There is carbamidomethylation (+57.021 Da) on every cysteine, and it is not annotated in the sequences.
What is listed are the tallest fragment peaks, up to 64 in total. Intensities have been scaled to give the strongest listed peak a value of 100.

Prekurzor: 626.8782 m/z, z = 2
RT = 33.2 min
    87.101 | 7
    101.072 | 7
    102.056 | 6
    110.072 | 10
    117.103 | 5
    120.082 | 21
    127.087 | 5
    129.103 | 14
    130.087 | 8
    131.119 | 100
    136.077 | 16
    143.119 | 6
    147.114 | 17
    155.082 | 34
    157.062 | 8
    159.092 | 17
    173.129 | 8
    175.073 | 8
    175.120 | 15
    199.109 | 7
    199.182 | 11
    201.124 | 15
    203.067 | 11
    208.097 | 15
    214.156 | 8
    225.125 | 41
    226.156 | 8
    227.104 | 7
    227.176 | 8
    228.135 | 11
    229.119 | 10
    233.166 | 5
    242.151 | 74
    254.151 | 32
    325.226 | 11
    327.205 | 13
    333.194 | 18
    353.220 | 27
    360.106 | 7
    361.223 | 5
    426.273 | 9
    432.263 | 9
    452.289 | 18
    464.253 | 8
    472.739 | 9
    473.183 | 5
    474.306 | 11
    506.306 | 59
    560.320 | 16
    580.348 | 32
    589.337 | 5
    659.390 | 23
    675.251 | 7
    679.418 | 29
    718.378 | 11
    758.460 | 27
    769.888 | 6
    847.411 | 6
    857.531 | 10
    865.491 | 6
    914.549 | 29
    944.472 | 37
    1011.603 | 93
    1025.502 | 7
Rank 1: LQPGVVVQVWK
How sure: firm, 99%
Runners-up: none
PTMs: none | Molecular formula: C60H97N15O14 | Monoisotopic mass: 1251.7339 Da | Explained intensity: 53% | Bond coverage: 9 of 10 | Species: Equus caballus | Residues whose order the peaks leave open: L1-Q2
Assigned peaks: imm(Q) at 101.072, y1-H2O at 129.103, y1-NH3 at 130.087, y1 at 147.114, imm(W) at 159.092, a2 at 214.156, b2-NH3 at 225.125, b2 at 242.151, internal-PGV at 254.151, internal-VVQ at 327.205, y2 at 333.194, internal-PGVV at 353.220, internal-VVVQ at 426.273, y3 at 432.263, internal-PGVVV at 452.289, y9 2+ at 506.306, y4 at 560.320, internal-PGVVVQ at 580.348, y5 at 659.390, y6 at 758.460, y7 at 857.531, y8 at 914.549, y9 at 1011.603
Another precursor seems to contribute: SDLDEDIM[+15.9949]PEEDIVSR/3 at m/z 626.95, with y1 at 175.120, b2 at 203.067, y3 at 361.223, y4 at 474.306, y5 at 589.337, b6 at 675.251, y6 at 718.378, y8 at 944.472

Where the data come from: The analysed material came from Equus caballus. The sample: material: airway mucus from bronchoalveolar lavage fluid; extract: Alcian Blue precipitated mucus pellet, FASP tryptic digest. Peptides were generated by digestion with trypsin. Acquisition details: instrument Q Exactive HF, fragmentation HCD.